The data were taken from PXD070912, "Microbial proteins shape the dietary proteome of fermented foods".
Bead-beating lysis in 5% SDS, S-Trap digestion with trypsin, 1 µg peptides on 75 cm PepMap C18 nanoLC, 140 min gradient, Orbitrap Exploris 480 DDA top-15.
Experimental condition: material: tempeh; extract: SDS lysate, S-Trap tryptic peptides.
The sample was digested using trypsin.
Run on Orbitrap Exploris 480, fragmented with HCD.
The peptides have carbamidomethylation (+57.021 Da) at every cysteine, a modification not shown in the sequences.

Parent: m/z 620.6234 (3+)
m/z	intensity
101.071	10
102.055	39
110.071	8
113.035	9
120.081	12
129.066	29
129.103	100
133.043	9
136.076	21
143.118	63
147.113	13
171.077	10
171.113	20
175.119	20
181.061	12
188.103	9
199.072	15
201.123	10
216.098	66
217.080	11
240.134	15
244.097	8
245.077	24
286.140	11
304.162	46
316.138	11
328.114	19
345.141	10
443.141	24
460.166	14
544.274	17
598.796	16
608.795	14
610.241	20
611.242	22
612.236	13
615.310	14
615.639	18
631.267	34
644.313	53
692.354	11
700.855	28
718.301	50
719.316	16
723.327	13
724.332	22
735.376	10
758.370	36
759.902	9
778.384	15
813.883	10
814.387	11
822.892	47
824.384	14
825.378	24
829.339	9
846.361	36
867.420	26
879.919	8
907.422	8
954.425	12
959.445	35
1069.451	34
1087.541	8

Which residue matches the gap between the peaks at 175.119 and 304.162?
The spacing of 129.043 matches glutamate (E), whose residue mass is 129.043.

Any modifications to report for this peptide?
No modification to report.

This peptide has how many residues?
It contains 16 residues.

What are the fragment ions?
{"imm. Q": 101.071, "imm. E": 102.055, "y1": 175.119, "a2": 188.103, "b2-NH3": 199.072, "b2": 216.098, "int. ED": 245.077, "y2": 304.162, "y5²⁺": 316.138, "b3-NH3": 328.114, "b3": 345.141, "b4-NH3": 443.141, "b4": 460.166, "y9²⁺": 544.274, "y10²⁺": 608.795, "b11²⁺": 615.310, "y5": 631.267, "y11²⁺": 644.313, "y12²⁺": 700.855, "y6": 718.301, "y13²⁺": 758.370, "y14-H2O²⁺": 813.883, "y14-H2O²⁺ 13C": 814.387, "y14²⁺": 822.892, "y7-NH3": 829.339, "y7": 846.361, "y15²⁺": 879.919, "y8": 959.445, "y9": 1087.541}

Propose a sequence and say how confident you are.
TNEDIAEKLQSPDDER, almost certain, 99%

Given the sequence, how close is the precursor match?
Theoretical m/z 620.6254; mass error -3.3 ppm.

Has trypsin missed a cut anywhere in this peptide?
1, namely after K8.